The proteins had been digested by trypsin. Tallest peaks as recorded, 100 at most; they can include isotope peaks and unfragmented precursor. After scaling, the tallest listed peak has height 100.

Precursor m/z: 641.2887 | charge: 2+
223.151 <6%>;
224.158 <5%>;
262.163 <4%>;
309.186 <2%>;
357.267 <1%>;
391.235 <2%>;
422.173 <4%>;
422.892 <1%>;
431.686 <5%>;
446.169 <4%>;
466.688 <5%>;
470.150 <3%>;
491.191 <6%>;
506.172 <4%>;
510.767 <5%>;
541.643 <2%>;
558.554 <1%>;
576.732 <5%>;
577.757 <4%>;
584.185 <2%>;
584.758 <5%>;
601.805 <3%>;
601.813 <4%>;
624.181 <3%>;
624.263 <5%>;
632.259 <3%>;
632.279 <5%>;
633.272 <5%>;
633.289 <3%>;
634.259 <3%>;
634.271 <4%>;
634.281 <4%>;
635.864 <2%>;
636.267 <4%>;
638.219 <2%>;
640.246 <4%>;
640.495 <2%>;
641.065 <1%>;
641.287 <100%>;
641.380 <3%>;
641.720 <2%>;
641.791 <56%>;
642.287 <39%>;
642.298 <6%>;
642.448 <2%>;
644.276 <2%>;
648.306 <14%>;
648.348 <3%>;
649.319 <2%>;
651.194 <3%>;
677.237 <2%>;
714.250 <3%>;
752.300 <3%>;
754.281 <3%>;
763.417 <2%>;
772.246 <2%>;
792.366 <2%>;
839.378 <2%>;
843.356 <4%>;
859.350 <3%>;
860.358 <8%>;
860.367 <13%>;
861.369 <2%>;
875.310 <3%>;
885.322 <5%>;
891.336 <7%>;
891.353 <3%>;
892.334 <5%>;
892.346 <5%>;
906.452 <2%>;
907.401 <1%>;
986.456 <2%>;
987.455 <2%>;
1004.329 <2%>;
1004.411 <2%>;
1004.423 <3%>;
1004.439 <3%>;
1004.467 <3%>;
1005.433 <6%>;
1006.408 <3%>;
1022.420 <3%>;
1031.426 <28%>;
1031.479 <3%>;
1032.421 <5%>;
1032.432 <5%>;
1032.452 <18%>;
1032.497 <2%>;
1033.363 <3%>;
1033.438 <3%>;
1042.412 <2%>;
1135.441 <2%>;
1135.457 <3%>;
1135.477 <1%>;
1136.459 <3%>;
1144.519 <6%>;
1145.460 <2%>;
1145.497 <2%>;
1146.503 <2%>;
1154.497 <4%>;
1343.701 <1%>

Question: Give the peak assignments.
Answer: y3 (391.24), y4 (634.26), y6 (860.37), y8 (1031.43), y9 (1144.52), b6 (648.31), b7 (891.34), b7++ (446.17), b8 (1004.42), b9 (1135.46), y6-NH3++ (422.17), a2 (223.15), prec-H2O++ (632.28), prec++ (641.29), int PEY(+79.97)LM (714.25), prec++ 13C (641.79), prec++ 13C2 (642.29), prec++ 13C2 (642.30), y6 13C (861.37), b7 13C (892.33), b7 13C (892.35), y8 13C (1032.42), y8 13C (1032.43), b9 13C (1136.46)

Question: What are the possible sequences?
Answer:
#1 HIGNPEY(+79.97)LMK 99%